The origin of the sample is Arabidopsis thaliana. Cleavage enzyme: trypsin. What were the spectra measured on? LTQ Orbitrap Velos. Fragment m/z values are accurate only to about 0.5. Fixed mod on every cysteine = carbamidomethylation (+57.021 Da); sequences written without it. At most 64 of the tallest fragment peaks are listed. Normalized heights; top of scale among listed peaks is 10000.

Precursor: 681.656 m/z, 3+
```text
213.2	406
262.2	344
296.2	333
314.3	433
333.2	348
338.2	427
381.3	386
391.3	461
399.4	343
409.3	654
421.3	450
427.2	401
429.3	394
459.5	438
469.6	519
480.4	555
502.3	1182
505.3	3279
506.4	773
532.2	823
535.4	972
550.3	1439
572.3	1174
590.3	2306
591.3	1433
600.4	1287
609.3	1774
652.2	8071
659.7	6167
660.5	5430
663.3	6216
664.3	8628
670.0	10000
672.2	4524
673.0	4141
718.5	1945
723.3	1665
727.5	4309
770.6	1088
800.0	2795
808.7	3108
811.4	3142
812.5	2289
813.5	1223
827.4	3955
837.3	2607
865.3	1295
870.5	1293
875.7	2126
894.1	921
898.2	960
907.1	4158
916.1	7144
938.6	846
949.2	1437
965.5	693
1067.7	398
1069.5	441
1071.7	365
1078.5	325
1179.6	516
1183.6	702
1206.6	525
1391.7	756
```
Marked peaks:
333.2 → y_3
505.3 → y_5
652.2 → y_6
723.3 → y_7
837.3 → y_8
469.6 → y_9++
727.5 → y_14++
808.7 → y_15++
865.3 → y_16++
916.1 → y_17++
213.2 → b_2
314.3 → b_3
427.2 → b_4
590.3 → b_5
1206.6 → b_11
1391.7 → b_13
949.2 → b_18++
800.0 → y_15-H2O++
296.2 → b_3-H2O
409.3 → b_4-H2O
572.3 → b_5-H2O
399.4 → a_4
506.4 → y_5 isotope
Ranking:
#1 VITIYSPSDETNAFGDGEK, 99%
Chemical formula: C89H135N21O34; Intensity explained: 34%; Backbone bonds with an ion: 11 of 18; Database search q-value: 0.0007; Precursor neutral mass: 2041.946 Da; Order not fixed by the main ion series: V1-I2, S6-E10, G15-D16, G17-E18